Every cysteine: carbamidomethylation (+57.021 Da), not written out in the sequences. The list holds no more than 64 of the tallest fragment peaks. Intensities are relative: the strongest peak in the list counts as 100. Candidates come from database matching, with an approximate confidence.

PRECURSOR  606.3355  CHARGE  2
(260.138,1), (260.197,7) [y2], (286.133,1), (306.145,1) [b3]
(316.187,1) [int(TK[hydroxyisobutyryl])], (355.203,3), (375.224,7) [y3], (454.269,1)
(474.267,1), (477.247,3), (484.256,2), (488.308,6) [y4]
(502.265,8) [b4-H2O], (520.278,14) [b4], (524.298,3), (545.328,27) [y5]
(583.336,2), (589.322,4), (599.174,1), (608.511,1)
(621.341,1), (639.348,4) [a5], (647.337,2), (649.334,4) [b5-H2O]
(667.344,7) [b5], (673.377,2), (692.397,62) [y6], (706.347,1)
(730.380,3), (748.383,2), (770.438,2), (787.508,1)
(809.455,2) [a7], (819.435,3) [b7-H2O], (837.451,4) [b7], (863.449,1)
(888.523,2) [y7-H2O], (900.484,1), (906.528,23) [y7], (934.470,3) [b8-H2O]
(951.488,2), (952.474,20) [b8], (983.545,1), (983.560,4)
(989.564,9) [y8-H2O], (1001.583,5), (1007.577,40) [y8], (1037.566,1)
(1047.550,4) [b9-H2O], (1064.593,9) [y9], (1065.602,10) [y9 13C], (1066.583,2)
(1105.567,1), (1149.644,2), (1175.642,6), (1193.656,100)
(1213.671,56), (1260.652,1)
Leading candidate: FGTK[hydroxyisobutyryl]FGLDLK (highly likely, 90%)
Elemental formula: C58H90N12O16
Calculated monoisotopic mass: 1210.6598 Da
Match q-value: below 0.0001
Protein: 3-ketoacyl-CoA thiolase, mitochondrial (Acaa2, Q8BWT1)
Residues the ladder does not order: L9-K10

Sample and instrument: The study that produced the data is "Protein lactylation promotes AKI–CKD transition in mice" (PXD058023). The biological material was derived from Mus musculus. Sample conditions: material: kidney. Proteins were cut into peptides with trypsin. Source instrument: timsTOF Pro. Note that fragments of known charge are reported as if singly charged.